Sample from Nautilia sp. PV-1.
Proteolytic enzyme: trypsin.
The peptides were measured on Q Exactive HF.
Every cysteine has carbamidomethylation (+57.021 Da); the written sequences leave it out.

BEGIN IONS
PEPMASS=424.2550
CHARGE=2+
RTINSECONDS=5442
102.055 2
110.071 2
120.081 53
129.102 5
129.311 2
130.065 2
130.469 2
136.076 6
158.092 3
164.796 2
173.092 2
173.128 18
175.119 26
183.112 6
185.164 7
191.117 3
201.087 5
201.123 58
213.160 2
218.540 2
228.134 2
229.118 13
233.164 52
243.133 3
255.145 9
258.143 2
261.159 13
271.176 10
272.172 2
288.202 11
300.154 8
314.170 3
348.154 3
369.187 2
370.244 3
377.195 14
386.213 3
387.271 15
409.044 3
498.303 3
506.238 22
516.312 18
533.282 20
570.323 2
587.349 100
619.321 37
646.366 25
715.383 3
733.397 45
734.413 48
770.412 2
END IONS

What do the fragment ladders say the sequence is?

Taking the precursor at m/z 424.2550 with its charge of 2+, we get a neutral mass of 846.495 Da.

Start at 19.018 (water plus a proton) and follow the y series from the C-terminus:
y1 175.119: +156.101 = R
y2 288.202: +113.083 = L/I
y3 387.271: +99.069 = V
y4 516.312: +129.041 = E
y5 587.349: +71.037 = A
y6 734.413: +147.064 = F
Interval from the last y ion to the full peptide (MH+): 113.09 = L/I

Assigned peptide LFAEVIR, theoretical mass 846.496 Da. Note that the steps do not separate L from I.

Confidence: 0.99
Fragment annotation:
175.12	y1
288.20	y2
387.27	y3
516.31	y4
587.35	y5
734.41	y6
261.16	b2
158.09	y1-NH3
271.18	y2-NH3
370.24	y3-NH3
498.30	y4-H2O
570.32	y5-NH3
233.16	a2
173.09	int. AE-CO
185.16	int. VI-CO
201.09	int. AE
201.12	int. EV-CO
213.16	int. VI
229.12	int. EV
300.15	int. AEV
348.15	int. FAE
102.06	E immonium
120.08	F immonium